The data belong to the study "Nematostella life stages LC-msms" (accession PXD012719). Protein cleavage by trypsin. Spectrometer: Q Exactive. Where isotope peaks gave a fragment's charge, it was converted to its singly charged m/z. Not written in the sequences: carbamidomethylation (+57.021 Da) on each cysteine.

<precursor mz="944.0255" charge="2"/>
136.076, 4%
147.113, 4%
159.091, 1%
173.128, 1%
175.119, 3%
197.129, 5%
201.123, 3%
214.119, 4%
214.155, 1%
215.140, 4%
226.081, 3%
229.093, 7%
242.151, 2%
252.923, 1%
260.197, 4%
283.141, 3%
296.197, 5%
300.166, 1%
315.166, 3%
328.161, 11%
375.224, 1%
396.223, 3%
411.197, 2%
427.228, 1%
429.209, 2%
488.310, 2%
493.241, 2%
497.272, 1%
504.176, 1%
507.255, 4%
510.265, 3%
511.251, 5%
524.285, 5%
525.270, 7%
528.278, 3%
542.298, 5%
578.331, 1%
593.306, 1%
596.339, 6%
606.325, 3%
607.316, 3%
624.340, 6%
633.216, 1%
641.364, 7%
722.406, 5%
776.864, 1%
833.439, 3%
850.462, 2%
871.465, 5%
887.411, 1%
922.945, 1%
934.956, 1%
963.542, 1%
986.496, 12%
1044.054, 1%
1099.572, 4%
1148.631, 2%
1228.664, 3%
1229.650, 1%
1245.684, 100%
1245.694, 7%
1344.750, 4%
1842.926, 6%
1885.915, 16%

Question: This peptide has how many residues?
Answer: It contains 17 residues.

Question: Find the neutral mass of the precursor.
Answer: From (m/z − 1.00728) × 2 we get 1886.036 Da.

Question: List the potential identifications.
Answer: {"ITVNDVPGQIQSFLDLK": "90%"}

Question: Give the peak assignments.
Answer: y1 at 147.113, TV-CO internal at 173.128, b2-H2O at 197.129, TV internal at 201.123, VN internal at 214.119, QI-CO internal at 214.155, b2 at 215.140, QI internal at 242.151, y2 at 260.197, PGQ internal at 283.141, b3-H2O at 296.197, TVN internal at 315.166, y3 at 375.224, PGQI internal at 396.223, GQIQ internal at 427.228, y4 at 488.310, PGQIQ internal at 524.285, b5-H2O at 525.270, b6-H2O at 624.340, y6 at 722.406, y7-NH3 at 833.439, y7 at 850.462, y8 at 963.542, y10 at 1148.631, y11-NH3 at 1228.664, y11 at 1245.684, y12 at 1344.750

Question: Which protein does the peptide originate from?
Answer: DUF885 domain-containing protein (NEMVEDRAFT_v1g203154, A7RWF4), residues 149 to 165.

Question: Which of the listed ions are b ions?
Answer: b2.

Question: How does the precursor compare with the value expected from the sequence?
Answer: Using the theoretical m/z of 944.0147, one obtains an error of +11.4 ppm.